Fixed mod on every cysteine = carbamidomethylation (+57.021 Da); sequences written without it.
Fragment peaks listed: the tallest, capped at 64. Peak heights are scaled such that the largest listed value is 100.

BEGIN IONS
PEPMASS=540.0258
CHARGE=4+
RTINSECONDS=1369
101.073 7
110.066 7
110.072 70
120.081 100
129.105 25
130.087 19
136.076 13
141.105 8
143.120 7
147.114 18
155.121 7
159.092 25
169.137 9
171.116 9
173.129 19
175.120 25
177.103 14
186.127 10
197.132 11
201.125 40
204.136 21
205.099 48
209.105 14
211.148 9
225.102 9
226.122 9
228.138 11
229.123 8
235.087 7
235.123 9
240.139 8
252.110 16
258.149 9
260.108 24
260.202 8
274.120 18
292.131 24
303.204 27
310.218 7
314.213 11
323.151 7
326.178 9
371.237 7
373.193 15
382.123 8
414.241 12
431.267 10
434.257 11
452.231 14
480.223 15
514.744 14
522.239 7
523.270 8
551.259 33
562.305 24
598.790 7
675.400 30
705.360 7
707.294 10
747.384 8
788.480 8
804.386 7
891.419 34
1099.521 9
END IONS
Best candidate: DINHAPVLTPAHSEWWQR - confident
Molecular formula: C98H141N29O27; Monoisotopic mass: 2156.0552 Da; Error: +8.8 ppm; Intensity explained: 34%; Cleavages seen: 10 of 17; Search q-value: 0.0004; Measured neutral mass: 2156.074 Da
Fragment matches:
101.073  imm Q
110.072  imm H
159.092  imm W
175.120  y1
201.125  a2
229.123  b2
310.218  internal PVL
314.213  internal VLT
323.151  internal NHA
452.231  a4
480.223  b4
514.744  y7^2
522.239  internal PAHSE
523.270  a5
551.259  b5
598.790  y9^2
747.384  b7
804.386  y5
891.419  y6
1099.521  y8

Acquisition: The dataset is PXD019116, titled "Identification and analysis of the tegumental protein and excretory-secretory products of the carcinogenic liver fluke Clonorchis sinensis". The study's record names Rattus norvegicus and Clonorchis sinensis. Sample details: time: adult stage. Digest: trypsin. Mass spectrometer: LTQ Orbitrap Elite.